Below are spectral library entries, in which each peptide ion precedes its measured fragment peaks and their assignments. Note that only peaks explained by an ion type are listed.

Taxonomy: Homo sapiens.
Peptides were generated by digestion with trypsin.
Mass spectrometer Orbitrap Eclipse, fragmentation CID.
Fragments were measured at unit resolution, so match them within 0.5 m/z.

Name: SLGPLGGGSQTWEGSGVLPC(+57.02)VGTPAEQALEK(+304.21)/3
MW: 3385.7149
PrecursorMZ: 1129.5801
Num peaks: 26
451.34 3 y1
580.36 4 y2
595.36 4 y8(2+)
674.44 2 y10(2+)
693.40 3 y3
724.02 3 y11(2+)
764.45 2 y4
843.59 8 y13-H2O(2+)
852.65 100 y13(2+)
892.42 2 y5
909.13 38 y14(2+)
987.20 4 y16(2+)
1020.61 3 b21(2+)
1189.55 7 y8
1190.57 5 y8 M+1
1216.65 3 y20(2+)
1253.46 3 b13-NH3
1267.35 2 y21(2+)
1270.42 3 b13
1271.56 1 b13 M+1
1570.57 11 b17
1571.61 9 b17 M+1
1683.67 26 b18
1684.68 21 b18 M+1
1703.76 3 y13
1704.73 2 y13 M+1
Estimated probability: 0.99